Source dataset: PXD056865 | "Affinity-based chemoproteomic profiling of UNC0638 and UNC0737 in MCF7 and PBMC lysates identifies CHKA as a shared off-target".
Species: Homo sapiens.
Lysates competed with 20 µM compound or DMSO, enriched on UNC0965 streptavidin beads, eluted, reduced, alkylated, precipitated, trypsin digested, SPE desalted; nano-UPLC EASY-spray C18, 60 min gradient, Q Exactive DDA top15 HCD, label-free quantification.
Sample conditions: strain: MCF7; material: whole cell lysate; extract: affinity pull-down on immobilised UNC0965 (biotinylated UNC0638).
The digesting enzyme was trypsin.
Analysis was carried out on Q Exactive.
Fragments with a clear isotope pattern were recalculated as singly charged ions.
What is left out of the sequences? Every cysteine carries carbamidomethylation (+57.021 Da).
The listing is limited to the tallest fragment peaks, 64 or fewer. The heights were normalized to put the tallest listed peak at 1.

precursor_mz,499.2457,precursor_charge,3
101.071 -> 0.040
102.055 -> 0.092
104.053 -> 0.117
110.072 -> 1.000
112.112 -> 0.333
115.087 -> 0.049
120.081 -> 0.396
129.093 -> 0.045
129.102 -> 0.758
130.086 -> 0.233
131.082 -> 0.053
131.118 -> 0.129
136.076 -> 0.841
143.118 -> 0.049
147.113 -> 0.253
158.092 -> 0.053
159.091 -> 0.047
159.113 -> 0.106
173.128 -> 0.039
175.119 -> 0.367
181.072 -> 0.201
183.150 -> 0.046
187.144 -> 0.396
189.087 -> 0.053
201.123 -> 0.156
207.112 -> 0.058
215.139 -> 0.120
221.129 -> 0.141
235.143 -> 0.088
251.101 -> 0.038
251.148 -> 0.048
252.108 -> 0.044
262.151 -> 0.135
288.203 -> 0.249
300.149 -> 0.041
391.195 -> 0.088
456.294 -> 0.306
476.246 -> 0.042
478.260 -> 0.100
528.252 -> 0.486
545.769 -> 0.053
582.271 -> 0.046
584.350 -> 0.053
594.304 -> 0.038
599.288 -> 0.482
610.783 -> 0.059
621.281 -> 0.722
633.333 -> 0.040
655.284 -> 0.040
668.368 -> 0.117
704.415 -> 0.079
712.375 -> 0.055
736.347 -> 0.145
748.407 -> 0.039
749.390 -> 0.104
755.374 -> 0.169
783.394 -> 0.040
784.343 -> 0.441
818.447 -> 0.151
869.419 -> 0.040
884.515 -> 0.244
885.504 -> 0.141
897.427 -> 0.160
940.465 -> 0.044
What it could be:
- RMFADYLAHESR, 90%
Mods: none | Theoretical neutral mass: 1494.7038 Da | Precursor error: +7.7 ppm | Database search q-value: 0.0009 | Protein: Coatomer subunit epsilon (COPE, O14579) | Neutral mass: 1494.715 Da | Specificity: one end was not made by the enzyme | Order not shown by the fragments: R1-D5
Peak assignments: imm(E) (102.055) | imm(M) (104.053) | imm(H) (110.072) | imm(F) (120.081) | imm(Y) (136.076) | y1-17 (158.092) | y1 (175.119) | y2 (262.151) | y5(2+) (300.149) | y3 (391.195) | y4 (528.252) | y5 (599.288) | b5 (621.281) | y6 (712.375) | b6 (784.343) | b7 (897.427)